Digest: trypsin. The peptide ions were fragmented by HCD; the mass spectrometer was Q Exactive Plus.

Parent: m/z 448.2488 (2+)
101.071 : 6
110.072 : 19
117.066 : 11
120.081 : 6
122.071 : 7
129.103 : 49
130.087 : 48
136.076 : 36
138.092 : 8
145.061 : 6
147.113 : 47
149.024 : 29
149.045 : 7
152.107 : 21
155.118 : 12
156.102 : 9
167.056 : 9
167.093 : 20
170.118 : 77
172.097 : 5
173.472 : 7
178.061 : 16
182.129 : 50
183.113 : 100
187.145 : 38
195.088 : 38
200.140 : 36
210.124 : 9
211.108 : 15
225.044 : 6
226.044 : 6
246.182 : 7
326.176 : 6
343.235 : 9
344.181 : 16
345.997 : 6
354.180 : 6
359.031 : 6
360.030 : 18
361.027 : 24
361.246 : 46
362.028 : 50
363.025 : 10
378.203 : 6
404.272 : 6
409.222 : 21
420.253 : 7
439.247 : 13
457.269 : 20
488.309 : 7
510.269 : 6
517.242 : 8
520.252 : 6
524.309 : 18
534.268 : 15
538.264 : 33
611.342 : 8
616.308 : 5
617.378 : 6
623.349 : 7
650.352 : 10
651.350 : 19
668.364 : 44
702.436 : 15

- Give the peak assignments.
  m/z 147.11: y(1) +K
m/z 361.25: y(2) +K[hydroxyisobutyryl]
m/z 524.31: y(3) +Y
m/z 611.34: y(4) +S
m/z 668.36: y(5) +G
m/z 129.10: y(1)-H2O
m/z 130.09: y(1)-NH3
m/z 343.24: y(2)-H2O
m/z 650.35: y(5)-H2O
m/z 326.18: y(5)-NH3++
m/z 210.12: b(2)-H2O
m/z 211.11: b(2)-NH3
m/z 354.18: b(4)-H2O
m/z 517.24: b(5)-H2O
m/z 101.07: a(1)
m/z 200.14: a(2)
m/z 439.25: parent-H2O++
m/z 136.08: Y immonium

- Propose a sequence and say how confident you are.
  QVGSYK[hydroxyisobutyryl]K (prob. 0.90)

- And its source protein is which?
  Interleukin enhancer-binding factor 2 (Ilf2, Q9CXY6), residues 104 to 110.

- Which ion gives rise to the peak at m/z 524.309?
  The ion observed at m/z 524.309 is y(3). It represents the last 3 residues (YKK), charge 1+.